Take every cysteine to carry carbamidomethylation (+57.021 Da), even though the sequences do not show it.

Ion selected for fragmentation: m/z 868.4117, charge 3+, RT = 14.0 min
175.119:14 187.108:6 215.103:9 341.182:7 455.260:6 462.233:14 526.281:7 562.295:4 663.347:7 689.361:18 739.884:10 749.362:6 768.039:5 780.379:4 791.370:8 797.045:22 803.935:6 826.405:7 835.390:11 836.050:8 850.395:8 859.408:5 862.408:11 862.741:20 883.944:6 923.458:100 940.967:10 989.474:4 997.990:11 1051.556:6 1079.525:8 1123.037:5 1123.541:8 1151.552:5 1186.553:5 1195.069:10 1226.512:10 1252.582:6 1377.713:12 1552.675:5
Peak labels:
  175.119 y(1)
  562.295 y(5)
  663.347 y(6)
  826.405 y(7)
  923.458 y(8)
  462.233 y(8)^2
  1051.556 y(9)
  526.281 y(9)^2
  1377.713 y(13)
  689.361 y(13)^2
  739.884 y(14)^2
  803.935 y(15)^2
  883.944 y(16)^2
  940.967 y(17)^2
  997.990 y(18)^2
  1079.525 y(19)^2
  1123.037 y(20)^2
  1151.552 y(21)^2
  768.039 y(21)^3
  1195.069 y(22)^2
  797.045 y(22)^3
  1252.582 y(23)^2
  835.390 y(23)^3
  215.103 b(2)
  1226.512 b(11)
  1552.675 b(15)
  989.474 y(18)-NH3^2
  1186.553 y(22)-NH3^2
  187.108 a(2)
  862.408 parent-H2O^3
  862.741 parent-NH3^3
  455.260 int(PTGAK)
  1123.541 y(20)^2 M+1
Interpretation: VDSGSYNNCKTPTGAKPYTSGKDR - 0.99
Modified residues: only the fixed ones
Elemental formula: C108H171N33O40S
Calculated mass: 2602.2082 Da
Precursor mass error: +2.0 ppm
Intensity explained: 89%
Backbone bonds with an ion: 17 of 23
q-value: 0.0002
Precursor neutral mass: 2602.213 Da

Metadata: Organism: Arabidopsis thaliana. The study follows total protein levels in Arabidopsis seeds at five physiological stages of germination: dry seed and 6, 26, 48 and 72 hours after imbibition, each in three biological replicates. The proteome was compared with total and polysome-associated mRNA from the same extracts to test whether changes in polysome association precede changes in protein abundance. Sample details: strain: Columbia-0; material: germinating seeds; genotype: wild type; extract: total protein, chloroform/methanol precipitation, tryptic digest. The proteins underwent trypsin digestion. Mass spectrometer: Q Exactive HF. Fragmentation method: HCD.